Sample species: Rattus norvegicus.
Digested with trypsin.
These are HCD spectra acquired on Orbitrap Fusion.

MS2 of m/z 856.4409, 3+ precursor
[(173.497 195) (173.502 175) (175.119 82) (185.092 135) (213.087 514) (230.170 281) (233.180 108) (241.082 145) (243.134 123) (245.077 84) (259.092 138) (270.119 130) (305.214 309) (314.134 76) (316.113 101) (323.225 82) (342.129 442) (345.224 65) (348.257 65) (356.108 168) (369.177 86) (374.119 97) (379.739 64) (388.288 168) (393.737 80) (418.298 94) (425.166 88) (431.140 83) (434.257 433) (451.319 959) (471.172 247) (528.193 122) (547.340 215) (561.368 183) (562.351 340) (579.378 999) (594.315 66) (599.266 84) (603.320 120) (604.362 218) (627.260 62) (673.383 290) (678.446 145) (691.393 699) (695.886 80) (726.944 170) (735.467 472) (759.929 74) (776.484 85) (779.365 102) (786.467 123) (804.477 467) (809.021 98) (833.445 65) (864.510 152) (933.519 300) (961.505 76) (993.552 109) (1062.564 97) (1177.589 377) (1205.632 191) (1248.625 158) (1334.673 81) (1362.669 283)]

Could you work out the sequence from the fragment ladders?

Precursor m/z 856.4409 at 3+ works out to 2566.301 Da neutral mass.

With water plus a proton (19.018) as the starting point, the y ladder from the C-terminus reads:
y1 451.319: +432.301 = K(+304.21)
y2 579.378: +128.059 = Q
y3 678.446: +99.068 = V
y4 735.467: +57.021 = G
y5 864.510: +129.043 = E
y6 993.552: +129.042 = E
y8 1205.632: +212.080 = a gap (could be D + P, in either order)
From the last y ion up to MH+: 1361.68 = unidentified residues

The b series is read from the N-terminus and starts from a proton (1.007):
b1 434.257: +433.250 = E with the terminal +304.21
b2 547.340: +113.083 = L/I
b3 604.362: +57.022 = G
b4 691.393: +87.031 = S
b5 804.477: +113.084 = L/I
b6 933.519: +129.042 = E
b7 1062.564: +129.045 = E
b8 1177.589: +115.025 = D
b9 1248.625: +71.036 = A
b10 1362.669: +114.044 = N

What the steps support is (+304.21)-ELGSLEEDAN[212.080 Da]EEGVQK(+304.21); they leave the rest open. I and L are not distinguished.

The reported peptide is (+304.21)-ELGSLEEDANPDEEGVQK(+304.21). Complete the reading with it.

212.080 Da is PD, whose residues add up to 212.080.
Calculated mass 2566.290 Da; observed 2566.301 Da.

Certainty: 0.90
Annotation: int(PD-CO) (185.092); int(PD) (213.087); int(EE-H2O) (241.082); int(LE) (243.134); int(ED) (245.077); int(EE) (259.092); cleaved tag (305.214); int(EDA) (316.113); int(PDE) (342.129); int(EED-H2O) (356.108); int(EED) (374.119); int(DEEG) (431.140); b1+ (434.257); y1+ (451.319); int(PDEE) (471.172); int(PDEEG) (528.193); b2+ (547.340); y2-H2O+ (561.368); y2-NH3+ (562.351); y2+ (579.378); y8-H2O++ (594.315); y8++ (603.320); b3+ (604.362); int(PDEEGV) (627.260); b4-H2O+ (673.383); y3+ (678.446); b4+ (691.393); y4+ (735.467); a5+ (776.484); b5-H2O+ (786.467); b5+ (804.477); y5+ (864.510); b6+ (933.519); y6+ (993.552); b7+ (1062.564); b8+ (1177.589); y8+ (1205.632); b9+ (1248.625); a10+ (1334.673); b10+ (1362.669)